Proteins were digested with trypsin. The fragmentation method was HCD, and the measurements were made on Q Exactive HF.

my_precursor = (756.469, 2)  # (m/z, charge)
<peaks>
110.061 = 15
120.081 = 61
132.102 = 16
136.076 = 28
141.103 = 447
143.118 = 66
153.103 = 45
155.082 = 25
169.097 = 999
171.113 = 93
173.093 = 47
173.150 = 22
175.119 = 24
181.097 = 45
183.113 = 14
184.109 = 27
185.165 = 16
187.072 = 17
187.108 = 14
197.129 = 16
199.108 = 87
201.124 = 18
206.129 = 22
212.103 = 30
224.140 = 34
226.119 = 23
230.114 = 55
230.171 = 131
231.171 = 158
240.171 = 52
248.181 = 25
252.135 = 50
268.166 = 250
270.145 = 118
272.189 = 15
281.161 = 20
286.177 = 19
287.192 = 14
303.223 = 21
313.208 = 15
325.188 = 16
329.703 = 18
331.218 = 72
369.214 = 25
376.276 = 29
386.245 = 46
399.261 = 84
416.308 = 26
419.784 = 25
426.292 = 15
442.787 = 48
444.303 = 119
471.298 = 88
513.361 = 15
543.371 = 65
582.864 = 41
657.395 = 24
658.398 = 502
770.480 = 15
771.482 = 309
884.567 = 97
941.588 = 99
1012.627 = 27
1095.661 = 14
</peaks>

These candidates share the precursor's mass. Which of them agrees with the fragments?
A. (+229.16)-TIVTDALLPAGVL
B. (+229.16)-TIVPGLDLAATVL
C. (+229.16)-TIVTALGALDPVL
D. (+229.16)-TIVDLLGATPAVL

(D)
The b and y ions that match come to 5 for A, 5 for B, 5 for C and 11 for D.

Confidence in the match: secure, 99%
Ions assigned: y1 +L (132.102) | y2 +V (231.171) | y4 +PA (399.261) | b1 +(+229.16)-T (331.218) | b2 +I (444.303) | b3 +V (543.371) | b4 +D (658.398) | b5 +L (771.482) | b6 +L (884.567) | b7 +G (941.588) | b8 +A (1012.627) | b2-H2O (426.292) | b9-H2O (1095.661) | a1 (303.223) | a2 (416.308) | int GAT-H2O (212.103) | int GAT (230.114) | int ATP-H2O (252.135) | int PAV (268.166) | int ATP (270.145) | int TPAV (369.214) | intact tag (230.171)